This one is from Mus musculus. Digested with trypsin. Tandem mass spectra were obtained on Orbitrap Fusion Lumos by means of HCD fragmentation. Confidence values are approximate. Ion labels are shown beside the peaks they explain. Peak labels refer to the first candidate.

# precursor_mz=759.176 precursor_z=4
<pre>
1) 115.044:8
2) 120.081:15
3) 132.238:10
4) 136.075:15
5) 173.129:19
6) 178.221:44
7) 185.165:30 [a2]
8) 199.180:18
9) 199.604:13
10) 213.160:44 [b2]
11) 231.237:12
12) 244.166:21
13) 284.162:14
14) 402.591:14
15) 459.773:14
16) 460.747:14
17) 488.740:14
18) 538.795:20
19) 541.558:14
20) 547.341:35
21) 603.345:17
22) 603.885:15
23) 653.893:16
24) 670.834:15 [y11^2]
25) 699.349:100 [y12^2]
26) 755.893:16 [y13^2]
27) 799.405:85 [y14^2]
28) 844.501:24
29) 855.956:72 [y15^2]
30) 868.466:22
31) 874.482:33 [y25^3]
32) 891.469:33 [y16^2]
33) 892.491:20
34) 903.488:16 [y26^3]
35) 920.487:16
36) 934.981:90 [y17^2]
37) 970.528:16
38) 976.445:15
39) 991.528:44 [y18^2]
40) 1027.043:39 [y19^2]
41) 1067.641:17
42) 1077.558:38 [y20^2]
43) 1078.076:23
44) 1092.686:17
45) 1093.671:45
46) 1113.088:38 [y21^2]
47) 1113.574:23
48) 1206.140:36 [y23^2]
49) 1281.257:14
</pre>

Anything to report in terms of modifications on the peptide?
None.

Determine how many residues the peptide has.
It contains 29 residues.

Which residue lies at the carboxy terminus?
Arginine, written R.

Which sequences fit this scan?
VLLSPLSVATALSALSLGAEQRTESNIHR
Confidence: 0.99

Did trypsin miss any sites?
1 skipped, after R22.

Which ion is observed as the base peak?
The ion observed at m/z 699.349 is y12^2. It represents the last 12 residues (GAEQRTESNIHR), charge 2+.

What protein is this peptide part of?
Pigment epithelium-derived factor (SERPINF1, Q95121, Bos taurus), residues 76 to 104.